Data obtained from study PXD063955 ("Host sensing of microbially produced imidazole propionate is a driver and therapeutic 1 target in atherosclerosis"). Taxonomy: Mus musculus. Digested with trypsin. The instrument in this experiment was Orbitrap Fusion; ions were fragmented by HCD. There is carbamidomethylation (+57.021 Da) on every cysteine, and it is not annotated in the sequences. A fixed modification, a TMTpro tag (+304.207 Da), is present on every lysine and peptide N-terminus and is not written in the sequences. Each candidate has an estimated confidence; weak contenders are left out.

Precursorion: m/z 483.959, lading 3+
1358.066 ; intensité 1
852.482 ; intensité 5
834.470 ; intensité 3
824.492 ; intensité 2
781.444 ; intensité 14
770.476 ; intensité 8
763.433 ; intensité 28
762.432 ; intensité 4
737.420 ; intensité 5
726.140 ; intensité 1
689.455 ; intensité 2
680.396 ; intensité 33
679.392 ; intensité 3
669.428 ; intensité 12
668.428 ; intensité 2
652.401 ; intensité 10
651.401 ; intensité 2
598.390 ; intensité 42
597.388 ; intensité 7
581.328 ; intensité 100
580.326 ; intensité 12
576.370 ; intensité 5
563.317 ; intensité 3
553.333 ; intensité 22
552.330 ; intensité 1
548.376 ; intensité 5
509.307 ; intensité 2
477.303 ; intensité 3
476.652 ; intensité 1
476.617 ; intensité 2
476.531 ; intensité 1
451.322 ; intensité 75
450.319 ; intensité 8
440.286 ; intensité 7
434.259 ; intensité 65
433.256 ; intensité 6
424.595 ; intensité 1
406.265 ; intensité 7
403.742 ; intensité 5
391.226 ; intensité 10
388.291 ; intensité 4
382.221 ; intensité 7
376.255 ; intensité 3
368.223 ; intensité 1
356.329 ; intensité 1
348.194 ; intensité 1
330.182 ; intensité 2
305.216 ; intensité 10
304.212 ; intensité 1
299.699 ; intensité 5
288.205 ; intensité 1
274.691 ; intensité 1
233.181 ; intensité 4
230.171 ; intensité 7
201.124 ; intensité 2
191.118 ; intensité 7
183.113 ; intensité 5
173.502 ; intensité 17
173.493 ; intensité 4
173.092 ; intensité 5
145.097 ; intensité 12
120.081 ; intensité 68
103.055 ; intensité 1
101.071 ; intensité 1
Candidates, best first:
- EFVTAFK - 0.99
PTMs: only the fixed ones
Elemental formula: C57[13C]14H110N10[15N]4O17
Calculated monoisotopic mass: 1448.8524 Da
Cleavages seen: 6 of 6
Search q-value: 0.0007
Organism: Mus musculus
Residues the ladder does not order: none
Identified fragments: 451.32: y1 | 598.39: y2 | 299.70: y2 2+ | 669.43: y3 | 770.48: y4 | 434.26: b1 | 581.33: b2 | 680.40: b3 | 781.44: b4 | 852.48: b5 | 563.32: b2-H2O | 763.43: b4-H2O | 834.47: b5-H2O | 406.27: a1 | 553.33: a2 | 652.40: a3 | 824.49: a5 | 145.10: int TA-CO | 173.09: int TA | 183.11: int VT-H2O | 201.12: int VT | 330.18: int FVT-H2O | 348.19: int FVT | 120.08: F immonium | 305.22: whole tag